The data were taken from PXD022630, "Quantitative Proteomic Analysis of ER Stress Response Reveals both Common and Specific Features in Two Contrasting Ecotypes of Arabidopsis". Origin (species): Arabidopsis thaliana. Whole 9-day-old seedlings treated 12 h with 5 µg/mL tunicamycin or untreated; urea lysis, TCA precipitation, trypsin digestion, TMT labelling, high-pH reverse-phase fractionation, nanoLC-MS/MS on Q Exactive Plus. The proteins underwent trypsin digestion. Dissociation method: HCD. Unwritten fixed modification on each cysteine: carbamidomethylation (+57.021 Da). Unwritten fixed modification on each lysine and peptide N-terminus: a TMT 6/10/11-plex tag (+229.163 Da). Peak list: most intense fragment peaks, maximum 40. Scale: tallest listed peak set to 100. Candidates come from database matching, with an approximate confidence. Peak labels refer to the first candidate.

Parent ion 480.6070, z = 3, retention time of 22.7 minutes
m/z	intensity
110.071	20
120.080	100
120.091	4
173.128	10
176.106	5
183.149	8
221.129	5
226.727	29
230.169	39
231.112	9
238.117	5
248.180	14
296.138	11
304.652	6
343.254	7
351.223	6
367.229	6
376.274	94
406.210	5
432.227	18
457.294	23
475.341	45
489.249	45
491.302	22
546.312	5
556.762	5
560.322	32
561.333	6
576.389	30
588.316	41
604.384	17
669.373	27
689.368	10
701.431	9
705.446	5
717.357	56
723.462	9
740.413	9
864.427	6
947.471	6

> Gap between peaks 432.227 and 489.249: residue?
The two peaks differ by 57.022; this matches glycine (G), residue mass 57.021.

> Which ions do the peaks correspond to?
[(376.274, "y1+"), (475.341, "y2+"), (576.389, "y3+"), (723.462, "y4+"), (432.227, "b2+"), (489.249, "b3+"), (588.316, "b4+"), (717.357, "b5+"), (864.427, "b6+"), (705.446, "y4-H2O+"), (947.471, "b7-H2O+"), (560.322, "a4+"), (689.368, "a5+"), (120.080, "F immonium"), (230.169, "cleaved tag"), (561.333, "a4+ 13C")]

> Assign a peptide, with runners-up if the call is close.
SDGVEFTVK, firm